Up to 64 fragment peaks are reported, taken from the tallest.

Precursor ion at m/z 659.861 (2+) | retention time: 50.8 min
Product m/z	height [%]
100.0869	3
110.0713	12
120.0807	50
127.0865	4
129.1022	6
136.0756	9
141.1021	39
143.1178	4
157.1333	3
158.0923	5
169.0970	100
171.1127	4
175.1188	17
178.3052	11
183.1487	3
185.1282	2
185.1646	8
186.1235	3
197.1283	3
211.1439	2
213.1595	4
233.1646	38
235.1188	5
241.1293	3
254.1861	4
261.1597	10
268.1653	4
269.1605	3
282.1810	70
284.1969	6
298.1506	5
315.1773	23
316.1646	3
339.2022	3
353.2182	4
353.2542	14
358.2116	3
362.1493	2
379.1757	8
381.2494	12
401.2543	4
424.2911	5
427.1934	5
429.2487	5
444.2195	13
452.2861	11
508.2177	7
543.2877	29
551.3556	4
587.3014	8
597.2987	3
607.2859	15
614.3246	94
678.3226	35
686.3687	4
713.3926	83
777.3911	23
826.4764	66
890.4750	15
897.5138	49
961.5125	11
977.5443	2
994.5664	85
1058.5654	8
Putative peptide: FLPALVAVEGM[+15.9949]R (confidence 0.99)
PTMs: oxidation on M11
Chemical formula: C60H99N15O16S
Monoisotopic mass: 1317.7115 Da
Intensity explained: 73%
Bond coverage: 9 of 11
Precursor neutral mass: 1317.707 Da
Explained peaks: immonium F (120.0807), y_1-NH3 (158.0923), y_1 (175.1188), a_2 (233.1646), b_2 (261.1597), internal LPA (282.1810), internal ALV (284.1969), y_3-CH4SO (315.1773), b_3 (358.2116), y_3-NH3 (362.1493), y_3 (379.1757), internal PALV (381.2494), a_4 (401.2543), b_4 (429.2487), y_4-CH4SO (444.2195), internal PALVA (452.2861), y_4 (508.2177), y_5-CH4SO (543.2877), internal PALVAV (551.3556), y_5 (607.2859), y_6-CH4SO (614.3246), y_6 (678.3226), y_7-CH4SO (713.3926), y_7 (777.3911), y_8-CH4SO (826.4764), y_8 (890.4750), y_9-CH4SO (897.5138), y_9 (961.5125), y_10-CH4SO (994.5664), y_10 (1058.5654)

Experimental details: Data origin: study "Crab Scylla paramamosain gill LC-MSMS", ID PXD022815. Material from Scylla paramamosain was analysed. Cleavage enzyme: trypsin. Fragmentation was carried out by HCD, with Orbitrap Fusion Lumos as the instrument.